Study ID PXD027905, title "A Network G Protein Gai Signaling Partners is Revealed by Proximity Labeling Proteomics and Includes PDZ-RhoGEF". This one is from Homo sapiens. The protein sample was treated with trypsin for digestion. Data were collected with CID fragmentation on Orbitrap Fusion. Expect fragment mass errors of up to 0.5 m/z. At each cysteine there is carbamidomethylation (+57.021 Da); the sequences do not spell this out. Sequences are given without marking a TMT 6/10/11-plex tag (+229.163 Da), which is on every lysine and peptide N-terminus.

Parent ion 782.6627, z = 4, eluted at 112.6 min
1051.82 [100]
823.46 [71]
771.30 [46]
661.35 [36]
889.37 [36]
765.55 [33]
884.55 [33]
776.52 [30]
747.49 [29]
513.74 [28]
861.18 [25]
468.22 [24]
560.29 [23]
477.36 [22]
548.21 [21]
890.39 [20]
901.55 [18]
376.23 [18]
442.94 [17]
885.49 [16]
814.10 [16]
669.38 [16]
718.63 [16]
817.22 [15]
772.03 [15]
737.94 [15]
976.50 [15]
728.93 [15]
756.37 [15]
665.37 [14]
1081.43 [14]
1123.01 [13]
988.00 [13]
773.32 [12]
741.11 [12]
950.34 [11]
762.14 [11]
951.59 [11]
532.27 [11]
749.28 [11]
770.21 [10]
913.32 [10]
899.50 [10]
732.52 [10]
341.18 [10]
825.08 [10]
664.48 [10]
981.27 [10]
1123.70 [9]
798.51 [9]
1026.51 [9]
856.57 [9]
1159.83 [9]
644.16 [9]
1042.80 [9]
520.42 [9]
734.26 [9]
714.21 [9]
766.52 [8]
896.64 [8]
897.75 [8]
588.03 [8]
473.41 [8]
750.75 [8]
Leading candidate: TASAPNLAETEKETAEHLDLAGASSR (high)
Mods: only the fixed ones
Molecular formula: C126[13C]8H221N35[15N]2O48
Monoisotopic mass: 3126.6199 Da
Species: Homo sapiens
Fragment annotation:
1051.82 [100] [b(16)²⁺]
823.46 [71] [b(19)³⁺]
771.30 [46] [b(6)]
661.35 [36] [y(7)]
889.37 [36] [y(9)]
765.55 [33] [?]
884.55 [33] [b(7)]
776.52 [30] [y(8)]
747.49 [29] [?]
513.74 [28] [?]
861.18 [25] [?]
468.22 [24] [?]
560.29 [23] [b(4)]
477.36 [22] [y(5)]
548.21 [21] [y(6)]
890.39 [20] [y(9) M+1]
901.55 [18] [?]
376.23 [18] [?]
442.94 [17] [?]
885.49 [16] [b(7) M+1]
814.10 [16] [?]
669.38 [16] [?]
718.63 [16] [?]
817.22 [15] [?]
772.03 [15] [?]
737.94 [15] [?]
976.50 [15] [?]
728.93 [15] [y(14)²⁺]
756.37 [15] [?]
665.37 [14] [?]
1081.43 [14] [?]
1123.01 [13] [?]
988.00 [13] [?]
773.32 [12] [?]
741.11 [12] [?]
950.34 [11] [?]
762.14 [11] [?]
951.59 [11] [b(14)²⁺]
532.27 [11] [?]
749.28 [11] [?]
770.21 [10] [?]
913.32 [10] [?]
899.50 [10] [?]
732.52 [10] [?]
341.18 [10] [?]
825.08 [10] [?]
664.48 [10] [y(13)²⁺]
981.27 [10] [?]
1123.70 [9] [?]
798.51 [9] [?]
1026.51 [9] [y(10)]
856.57 [9] [?]
1159.83 [9] [?]
644.16 [9] [?]
1042.80 [9] [?]
520.42 [9] [?]
734.26 [9] [?]
714.21 [9] [?]
766.52 [8] [?]
896.64 [8] [?]
897.75 [8] [?]
588.03 [8] [?]
473.41 [8] [?]
750.75 [8] [?]